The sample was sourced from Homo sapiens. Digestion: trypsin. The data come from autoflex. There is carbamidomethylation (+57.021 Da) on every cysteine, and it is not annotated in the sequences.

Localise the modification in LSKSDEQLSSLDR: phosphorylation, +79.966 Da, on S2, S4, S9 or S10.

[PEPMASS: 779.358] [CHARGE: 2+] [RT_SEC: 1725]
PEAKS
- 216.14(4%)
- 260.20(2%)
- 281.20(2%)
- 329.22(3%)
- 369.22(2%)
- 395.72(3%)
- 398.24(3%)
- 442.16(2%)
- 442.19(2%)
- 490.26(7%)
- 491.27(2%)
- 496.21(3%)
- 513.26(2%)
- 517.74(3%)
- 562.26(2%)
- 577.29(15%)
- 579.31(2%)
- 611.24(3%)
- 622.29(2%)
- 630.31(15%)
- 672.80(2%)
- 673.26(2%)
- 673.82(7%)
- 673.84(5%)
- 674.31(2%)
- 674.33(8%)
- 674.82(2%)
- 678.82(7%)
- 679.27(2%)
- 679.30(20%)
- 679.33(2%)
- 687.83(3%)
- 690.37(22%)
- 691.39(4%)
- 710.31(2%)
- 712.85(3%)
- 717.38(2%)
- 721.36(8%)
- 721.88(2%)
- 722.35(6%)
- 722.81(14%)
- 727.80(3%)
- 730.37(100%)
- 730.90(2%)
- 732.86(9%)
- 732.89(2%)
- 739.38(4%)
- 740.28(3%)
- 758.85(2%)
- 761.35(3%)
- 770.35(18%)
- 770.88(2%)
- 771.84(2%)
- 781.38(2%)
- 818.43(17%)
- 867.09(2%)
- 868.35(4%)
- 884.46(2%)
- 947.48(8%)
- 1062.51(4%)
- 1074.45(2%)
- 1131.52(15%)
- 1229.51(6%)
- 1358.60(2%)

The modification is placed on S4, which gives LSKS(+79.97)DEQLSSLDR. The assignment to S4 agrees with b3 at 329.22, y11 2+ at 679.30 and y10 at 1229.51, while the assignment to S2 does not. The assignment to S4 agrees with y5 at 577.29, y6 at 690.37 and y7 at 818.43, while the assignment to S9 does not. What is seen for y5 at 577.29, y6 at 690.37 and y7 at 818.43 fits S4 and does not fit S10.

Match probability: 0.99
Identified fragments:
329.22,b3
398.24,b4-H3PO4
490.26,y4
496.21,b4
513.26,b5-H3PO4
577.29,y5
611.24,b5
630.31,y11-H3PO4 2+
673.82,y12-H3PO4 2+
674.33,y12-H3PO4 2+ 13C
679.30,y11 2+
690.37,y6
722.81,y12 2+
730.37,precursor-H3PO4 2+
740.28,b6
770.35,precursor-H2O 2+
818.43,y7
868.35,b7
947.48,y8
1062.51,y9
1131.52,y10-H3PO4
1229.51,y10